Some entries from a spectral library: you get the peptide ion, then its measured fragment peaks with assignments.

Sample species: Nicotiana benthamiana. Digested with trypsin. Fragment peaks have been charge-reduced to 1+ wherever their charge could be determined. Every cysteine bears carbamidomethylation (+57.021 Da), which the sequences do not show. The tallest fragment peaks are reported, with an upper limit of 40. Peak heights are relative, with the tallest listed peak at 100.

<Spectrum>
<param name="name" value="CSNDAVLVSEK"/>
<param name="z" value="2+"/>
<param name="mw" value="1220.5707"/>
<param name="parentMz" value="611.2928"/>
<msms>
<ion mz="129.066" intensity="11"/>
<ion mz="129.102" intensity="31" annotation="y1-H2O"/>
<ion mz="130.086" intensity="9" annotation="y1-NH3"/>
<ion mz="133.043" intensity="82" annotation="a1"/>
<ion mz="136.076" intensity="15"/>
<ion mz="147.113" intensity="40" annotation="y1"/>
<ion mz="157.061" intensity="34"/>
<ion mz="175.053" intensity="9"/>
<ion mz="175.119" intensity="13"/>
<ion mz="185.092" intensity="19"/>
<ion mz="200.139" intensity="23"/>
<ion mz="213.087" intensity="39"/>
<ion mz="220.075" intensity="57" annotation="a2"/>
<ion mz="230.059" intensity="9" annotation="b2-H2O"/>
<ion mz="248.070" intensity="40" annotation="b2"/>
<ion mz="276.155" intensity="9" annotation="y2"/>
<ion mz="309.132" intensity="10"/>
<ion mz="355.069" intensity="30"/>
<ion mz="362.112" intensity="10" annotation="b3"/>
<ion mz="363.187" intensity="100" annotation="y3"/>
<ion mz="460.114" intensity="14" annotation="b4-NH3"/>
<ion mz="462.256" intensity="54" annotation="y4"/>
<ion mz="477.140" intensity="19" annotation="b4"/>
<ion mz="531.149" intensity="12" annotation="b5-NH3"/>
<ion mz="548.174" intensity="9" annotation="b5"/>
<ion mz="575.340" intensity="82" annotation="y5"/>
<ion mz="602.289" intensity="18" annotation="parent-H2O++"/>
<ion mz="630.219" intensity="10" annotation="b6-NH3"/>
<ion mz="645.299" intensity="10"/>
<ion mz="674.409" intensity="50" annotation="y6"/>
<ion mz="745.445" intensity="50" annotation="y7"/>
<ion mz="774.386" intensity="11"/>
<ion mz="860.472" intensity="42" annotation="y8"/>
<ion mz="909.405" intensity="27"/>
<ion mz="974.515" intensity="90" annotation="y9"/>
<ion mz="993.452" intensity="19"/>
<ion mz="1061.547" intensity="38" annotation="y10"/>
<ion mz="1186.540" intensity="9"/>
<ion mz="1194.622" intensity="12"/>
<ion mz="1204.559" intensity="19"/>
</msms>
</Spectrum>
Confidence in the match: very strong, 99%

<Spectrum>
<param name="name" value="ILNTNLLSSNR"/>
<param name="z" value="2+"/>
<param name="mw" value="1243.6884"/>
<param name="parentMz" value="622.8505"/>
<msms>
<ion mz="110.071" intensity="46"/>
<ion mz="120.081" intensity="22"/>
<ion mz="129.102" intensity="29"/>
<ion mz="136.076" intensity="18"/>
<ion mz="147.113" intensity="15"/>
<ion mz="157.133" intensity="32"/>
<ion mz="159.113" intensity="20"/>
<ion mz="175.119" intensity="23" annotation="y1"/>
<ion mz="185.128" intensity="19"/>
<ion mz="187.108" intensity="19"/>
<ion mz="187.144" intensity="24"/>
<ion mz="199.180" intensity="61" annotation="a2"/>
<ion mz="215.139" intensity="27"/>
<ion mz="223.155" intensity="19"/>
<ion mz="227.175" intensity="28" annotation="b2"/>
<ion mz="237.135" intensity="15"/>
<ion mz="251.150" intensity="37"/>
<ion mz="463.226" intensity="22" annotation="y4"/>
<ion mz="576.309" intensity="36" annotation="y5"/>
<ion mz="605.303" intensity="20"/>
<ion mz="651.347" intensity="26"/>
<ion mz="689.394" intensity="17" annotation="y6"/>
<ion mz="745.424" intensity="12"/>
<ion mz="779.406" intensity="43"/>
<ion mz="803.439" intensity="21" annotation="y7"/>
<ion mz="815.444" intensity="42"/>
<ion mz="904.483" intensity="18" annotation="y8"/>
<ion mz="915.491" intensity="12"/>
<ion mz="916.463" intensity="86"/>
<ion mz="986.526" intensity="25"/>
<ion mz="993.556" intensity="36"/>
<ion mz="1002.517" intensity="23"/>
<ion mz="1017.496" intensity="26"/>
<ion mz="1018.523" intensity="75" annotation="y9"/>
<ion mz="1029.550" intensity="38"/>
<ion mz="1059.571" intensity="33"/>
<ion mz="1102.568" intensity="19"/>
<ion mz="1131.611" intensity="14" annotation="y10"/>
<ion mz="1225.661" intensity="30"/>
<ion mz="1243.686" intensity="100"/>
</msms>
</Spectrum>
Confidence in the match: very strong, 99%

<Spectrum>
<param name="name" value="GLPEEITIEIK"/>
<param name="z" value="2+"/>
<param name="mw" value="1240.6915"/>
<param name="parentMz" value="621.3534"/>
<msms>
<ion mz="120.081" intensity="2"/>
<ion mz="129.102" intensity="4" annotation="y1-H2O"/>
<ion mz="130.086" intensity="2" annotation="y1-NH3"/>
<ion mz="136.076" intensity="7"/>
<ion mz="143.118" intensity="17" annotation="a2"/>
<ion mz="147.113" intensity="8" annotation="y1"/>
<ion mz="159.092" intensity="1"/>
<ion mz="171.113" intensity="3" annotation="b2"/>
<ion mz="175.119" intensity="2"/>
<ion mz="199.108" intensity="9" annotation="internal PE-CO"/>
<ion mz="215.138" intensity="1" annotation="internal IT"/>
<ion mz="227.102" intensity="13" annotation="internal PE"/>
<ion mz="247.129" intensity="3"/>
<ion mz="260.197" intensity="10" annotation="y2"/>
<ion mz="279.098" intensity="9"/>
<ion mz="344.180" intensity="1" annotation="internal EIT"/>
<ion mz="356.145" intensity="9" annotation="internal PEE"/>
<ion mz="371.228" intensity="1" annotation="y3-H2O"/>
<ion mz="375.173" intensity="2"/>
<ion mz="389.240" intensity="2" annotation="y3"/>
<ion mz="441.235" intensity="1"/>
<ion mz="444.195" intensity="1"/>
<ion mz="469.229" intensity="4" annotation="internal LPEE"/>
<ion mz="490.201" intensity="2"/>
<ion mz="502.322" intensity="2" annotation="y4"/>
<ion mz="552.267" intensity="2"/>
<ion mz="570.276" intensity="2" annotation="internal PEEIT"/>
<ion mz="586.308" intensity="1"/>
<ion mz="603.372" intensity="7" annotation="y5"/>
<ion mz="604.309" intensity="1"/>
<ion mz="665.349" intensity="2"/>
<ion mz="716.455" intensity="8" annotation="y6"/>
<ion mz="794.392" intensity="3"/>
<ion mz="812.404" intensity="5"/>
<ion mz="827.487" intensity="2" annotation="y7-H2O"/>
<ion mz="845.497" intensity="22" annotation="y7"/>
<ion mz="974.540" intensity="17" annotation="y8"/>
<ion mz="1053.583" intensity="4" annotation="y9-H2O"/>
<ion mz="1071.592" intensity="100" annotation="y9"/>
<ion mz="1764.866" intensity="1"/>
</msms>
</Spectrum>
Confidence in the match: very strong, 99%

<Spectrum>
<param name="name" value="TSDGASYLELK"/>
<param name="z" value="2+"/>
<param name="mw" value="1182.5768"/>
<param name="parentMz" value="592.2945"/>
<msms>
<ion mz="110.071" intensity="9"/>
<ion mz="116.070" intensity="10"/>
<ion mz="120.081" intensity="9"/>
<ion mz="129.102" intensity="21" annotation="y1-H2O"/>
<ion mz="130.086" intensity="12" annotation="y1-NH3"/>
<ion mz="136.076" intensity="9" annotation="immonium Y"/>
<ion mz="143.081" intensity="11"/>
<ion mz="147.113" intensity="34" annotation="y1"/>
<ion mz="155.118" intensity="9"/>
<ion mz="161.092" intensity="49" annotation="a2"/>
<ion mz="166.086" intensity="84"/>
<ion mz="171.076" intensity="9" annotation="b2-H2O"/>
<ion mz="175.119" intensity="11"/>
<ion mz="183.113" intensity="10"/>
<ion mz="189.087" intensity="33" annotation="b2"/>
<ion mz="230.084" intensity="10"/>
<ion mz="246.181" intensity="20"/>
<ion mz="247.111" intensity="19"/>
<ion mz="260.197" intensity="12" annotation="y2"/>
<ion mz="262.086" intensity="9"/>
<ion mz="263.069" intensity="9"/>
<ion mz="286.103" intensity="11" annotation="b3-H2O"/>
<ion mz="416.286" intensity="13"/>
<ion mz="502.321" intensity="10" annotation="y4"/>
<ion mz="563.355" intensity="16"/>
<ion mz="665.385" intensity="9" annotation="y5"/>
<ion mz="692.397" intensity="15"/>
<ion mz="752.418" intensity="37" annotation="y6"/>
<ion mz="758.414" intensity="7"/>
<ion mz="821.440" intensity="21"/>
<ion mz="823.454" intensity="12" annotation="y7"/>
<ion mz="873.442" intensity="21"/>
<ion mz="880.476" intensity="41" annotation="y8"/>
<ion mz="936.467" intensity="100"/>
<ion mz="995.503" intensity="68" annotation="y9"/>
<ion mz="1019.503" intensity="33"/>
<ion mz="1082.534" intensity="10" annotation="y10"/>
<ion mz="1083.502" intensity="46"/>
<ion mz="1118.571" intensity="37"/>
<ion mz="1215.542" intensity="8"/>
</msms>
</Spectrum>
Confidence in the match: very strong, 99%

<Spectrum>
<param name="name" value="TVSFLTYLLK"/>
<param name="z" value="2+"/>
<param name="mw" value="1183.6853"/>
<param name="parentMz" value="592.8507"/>
<msms>
<ion mz="101.071" intensity="12"/>
<ion mz="102.055" intensity="6"/>
<ion mz="109.065" intensity="5"/>
<ion mz="110.071" intensity="8"/>
<ion mz="112.112" intensity="9"/>
<ion mz="113.060" intensity="5"/>
<ion mz="115.075" intensity="5"/>
<ion mz="120.081" intensity="34" annotation="immonium F"/>
<ion mz="123.080" intensity="13"/>
<ion mz="128.107" intensity="5"/>
<ion mz="129.102" intensity="15" annotation="y1-H2O"/>
<ion mz="133.086" intensity="11"/>
<ion mz="136.076" intensity="22" annotation="immonium Y"/>
<ion mz="147.113" intensity="12" annotation="y1"/>
<ion mz="148.061" intensity="7"/>
<ion mz="169.086" intensity="8"/>
<ion mz="173.128" intensity="100" annotation="a2"/>
<ion mz="175.119" intensity="7"/>
<ion mz="183.149" intensity="6"/>
<ion mz="199.180" intensity="8"/>
<ion mz="201.123" intensity="29" annotation="b2"/>
<ion mz="207.113" intensity="6"/>
<ion mz="211.144" intensity="5"/>
<ion mz="225.196" intensity="11"/>
<ion mz="237.135" intensity="5"/>
<ion mz="260.197" intensity="6" annotation="y2"/>
<ion mz="285.010" intensity="5"/>
<ion mz="295.129" intensity="5"/>
<ion mz="312.156" intensity="5"/>
<ion mz="353.128" intensity="5"/>
<ion mz="355.070" intensity="18"/>
<ion mz="373.281" intensity="6" annotation="y3"/>
<ion mz="602.289" intensity="12"/>
<ion mz="637.393" intensity="7" annotation="y5"/>
<ion mz="715.373" intensity="5"/>
<ion mz="750.477" intensity="12" annotation="y6"/>
<ion mz="816.423" intensity="6"/>
<ion mz="897.546" intensity="8" annotation="y7"/>
<ion mz="931.537" intensity="11"/>
<ion mz="984.575" intensity="61" annotation="y8"/>
</msms>
</Spectrum>
Confidence in the match: very strong, 99%

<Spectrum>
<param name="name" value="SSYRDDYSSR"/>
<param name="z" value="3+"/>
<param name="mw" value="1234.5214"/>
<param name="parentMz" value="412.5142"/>
<msms>
<ion mz="101.071" intensity="3"/>
<ion mz="102.055" intensity="12"/>
<ion mz="110.071" intensity="5"/>
<ion mz="115.087" intensity="4"/>
<ion mz="120.081" intensity="9"/>
<ion mz="129.066" intensity="7"/>
<ion mz="129.102" intensity="8"/>
<ion mz="130.086" intensity="3"/>
<ion mz="136.076" intensity="28" annotation="immonium Y"/>
<ion mz="141.102" intensity="4"/>
<ion mz="143.082" intensity="3"/>
<ion mz="147.076" intensity="21" annotation="a2"/>
<ion mz="147.113" intensity="7"/>
<ion mz="159.076" intensity="2"/>
<ion mz="169.097" intensity="4"/>
<ion mz="175.071" intensity="10" annotation="b2"/>
<ion mz="175.119" intensity="10" annotation="y1"/>
<ion mz="219.149" intensity="3"/>
<ion mz="223.108" intensity="3"/>
<ion mz="262.151" intensity="5" annotation="y2"/>
<ion mz="272.172" intensity="2"/>
<ion mz="303.147" intensity="3"/>
<ion mz="319.685" intensity="3"/>
<ion mz="349.183" intensity="22" annotation="y3"/>
<ion mz="512.246" intensity="12" annotation="y4"/>
<ion mz="550.222" intensity="7" annotation="internal YRDD"/>
<ion mz="637.257" intensity="5"/>
<ion mz="679.324" intensity="7"/>
<ion mz="681.431" intensity="10"/>
<ion mz="724.289" intensity="12" annotation="b6"/>
<ion mz="742.298" intensity="7" annotation="y6"/>
<ion mz="802.342" intensity="3"/>
<ion mz="823.397" intensity="5"/>
<ion mz="859.361" intensity="5"/>
<ion mz="898.401" intensity="6" annotation="y7"/>
<ion mz="1043.449" intensity="11" annotation="y8-H2O"/>
<ion mz="1061.464" intensity="100" annotation="y8"/>
<ion mz="1130.485" intensity="12" annotation="y9-H2O"/>
<ion mz="1148.495" intensity="80" annotation="y9"/>
<ion mz="1158.479" intensity="10"/>
</msms>
</Spectrum>
Confidence in the match: very strong, 99%